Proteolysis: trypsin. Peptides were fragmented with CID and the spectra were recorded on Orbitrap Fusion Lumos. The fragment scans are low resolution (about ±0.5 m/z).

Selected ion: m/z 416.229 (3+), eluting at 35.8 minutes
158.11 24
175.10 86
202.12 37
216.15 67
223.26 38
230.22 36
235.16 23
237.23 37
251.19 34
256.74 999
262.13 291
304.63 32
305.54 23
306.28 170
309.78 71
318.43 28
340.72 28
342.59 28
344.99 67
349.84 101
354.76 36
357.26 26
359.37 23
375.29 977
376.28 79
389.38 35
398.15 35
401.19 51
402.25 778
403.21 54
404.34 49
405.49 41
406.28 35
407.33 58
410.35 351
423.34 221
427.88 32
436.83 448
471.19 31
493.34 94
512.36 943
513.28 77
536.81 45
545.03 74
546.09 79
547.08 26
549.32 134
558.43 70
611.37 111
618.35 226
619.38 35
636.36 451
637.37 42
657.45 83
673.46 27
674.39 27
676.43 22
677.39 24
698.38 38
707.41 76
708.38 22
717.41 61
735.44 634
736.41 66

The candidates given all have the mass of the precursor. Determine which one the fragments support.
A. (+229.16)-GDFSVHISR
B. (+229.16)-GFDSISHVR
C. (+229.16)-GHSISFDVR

A, i.e. (+229.16)-GDFSVHISR.

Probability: 0.99
Peak assignments: {"y1": 175.10, "y4²⁺": 256.74, "y2": 262.13, "y5²⁺": 306.28, "y6²⁺": 349.84, "y3-H2O": 357.26, "y3": 375.29, "y3 isotope": 376.28, "b2": 402.25, "b2 isotope": 403.21, "parent-H2O³⁺": 410.35, "y7²⁺": 423.34, "b6²⁺": 436.83, "b7²⁺": 493.34, "y4": 512.36, "y4 isotope": 513.28, "b8²⁺": 536.81, "b3": 549.32, "y5": 611.37, "b4-H2O": 618.35, "b4-H2O isotope": 619.38, "b4": 636.36, "b4 isotope": 637.37, "y6": 698.38, "b5": 735.44, "b5 isotope": 736.41}